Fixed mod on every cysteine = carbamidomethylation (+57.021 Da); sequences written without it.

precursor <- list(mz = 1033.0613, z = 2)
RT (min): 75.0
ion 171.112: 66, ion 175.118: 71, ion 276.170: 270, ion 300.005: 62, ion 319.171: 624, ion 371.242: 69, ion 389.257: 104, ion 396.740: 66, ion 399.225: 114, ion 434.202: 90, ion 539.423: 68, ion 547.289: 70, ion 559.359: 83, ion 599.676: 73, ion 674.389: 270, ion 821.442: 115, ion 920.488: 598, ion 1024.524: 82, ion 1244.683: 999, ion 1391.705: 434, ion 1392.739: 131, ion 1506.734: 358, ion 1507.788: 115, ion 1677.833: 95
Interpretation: FKLGLDFPNLPYLIDGSR
Confidence in the match: 0.99
Mods: none
Chemical formula: C98H149N23O26
Theoretical neutral mass: 2064.1044 Da
Matched intensity: 86%
Neutral mass: 2064.108 Da
Residues whose order the peaks leave open: F1-K2, G4-L5, P8-L10, P11-L13, G16-S17
What each peak is: y1 (175.118), y3 (319.171), y4 (434.202), y5 (547.289), y8 (920.488), y11 (1244.683), y12 (1391.705), y13 (1506.734), b2 (276.170), b3 (389.257), b5 (559.359), b6 (674.389), b7 (821.442), b3-H2O (371.242), int LG (171.112), int LGLD (399.225)

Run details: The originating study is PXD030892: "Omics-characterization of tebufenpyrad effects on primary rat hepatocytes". Sample source (organism): Rattus norvegicus. Sample conditions: treatment: vehicle (DMSO); dose: 0 µM (1% DMSO); time: 24 h. Enzyme: trypsin. Analysis was carried out on Q Exactive.